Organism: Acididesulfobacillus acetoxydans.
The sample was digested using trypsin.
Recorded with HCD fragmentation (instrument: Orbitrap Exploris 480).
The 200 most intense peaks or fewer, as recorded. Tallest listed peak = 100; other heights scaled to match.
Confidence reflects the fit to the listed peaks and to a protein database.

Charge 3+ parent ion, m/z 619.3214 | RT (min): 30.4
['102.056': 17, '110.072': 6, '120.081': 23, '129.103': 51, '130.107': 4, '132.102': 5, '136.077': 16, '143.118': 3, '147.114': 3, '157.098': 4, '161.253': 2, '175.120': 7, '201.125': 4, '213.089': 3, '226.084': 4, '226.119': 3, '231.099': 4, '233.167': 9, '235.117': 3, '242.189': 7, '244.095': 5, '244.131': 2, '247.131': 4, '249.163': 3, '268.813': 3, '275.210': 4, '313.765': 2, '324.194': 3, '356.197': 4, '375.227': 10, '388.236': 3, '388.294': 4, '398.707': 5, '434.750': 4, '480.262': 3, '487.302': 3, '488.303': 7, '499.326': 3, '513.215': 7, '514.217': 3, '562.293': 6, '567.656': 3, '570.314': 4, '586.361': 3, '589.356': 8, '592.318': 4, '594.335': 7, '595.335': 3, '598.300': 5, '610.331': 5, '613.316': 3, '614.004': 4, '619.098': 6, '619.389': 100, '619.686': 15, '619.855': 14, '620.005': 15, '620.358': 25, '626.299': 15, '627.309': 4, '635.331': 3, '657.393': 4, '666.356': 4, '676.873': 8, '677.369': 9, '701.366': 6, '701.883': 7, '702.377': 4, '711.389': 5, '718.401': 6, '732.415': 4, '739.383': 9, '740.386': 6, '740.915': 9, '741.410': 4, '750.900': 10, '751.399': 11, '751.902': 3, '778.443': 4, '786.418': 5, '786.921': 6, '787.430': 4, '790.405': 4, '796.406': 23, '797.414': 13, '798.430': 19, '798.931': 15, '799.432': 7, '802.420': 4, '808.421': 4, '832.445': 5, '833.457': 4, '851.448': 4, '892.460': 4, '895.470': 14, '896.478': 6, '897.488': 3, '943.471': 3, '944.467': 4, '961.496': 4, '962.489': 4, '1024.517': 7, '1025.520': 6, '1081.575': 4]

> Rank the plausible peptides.
M[Oxidation]LDHLIGVENETLKDL (0.99)

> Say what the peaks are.
* 102.056 = imm(E)
* 110.072 = imm(H)
* 132.102 = y1
* 247.131 = y2
* 375.227 = y3
* 398.707 = b7 2+
* 513.215 = b4
* 514.217 = b4 M+1
* 570.314 = y15 3+
* 589.356 = y5
* 598.300 = a5
* 613.316 = precursor-H2O 3+
* 626.299 = b5
* 711.389 = a6
* 718.401 = y6
* 739.383 = b6
* 740.386 = b6 M+1
* 740.915 = y13 2+
* 741.410 = y13 2+ M+1
* 796.406 = b7
* 797.414 = b7 M+1
* 832.445 = y7
* 895.470 = b8
* 896.478 = b8 M+1
* 897.488 = b8 M+2
* 943.471 = y8-H2O
* 944.467 = y8-NH3
* 961.496 = y8
* 1024.517 = b9
* 1025.520 = b9 M+1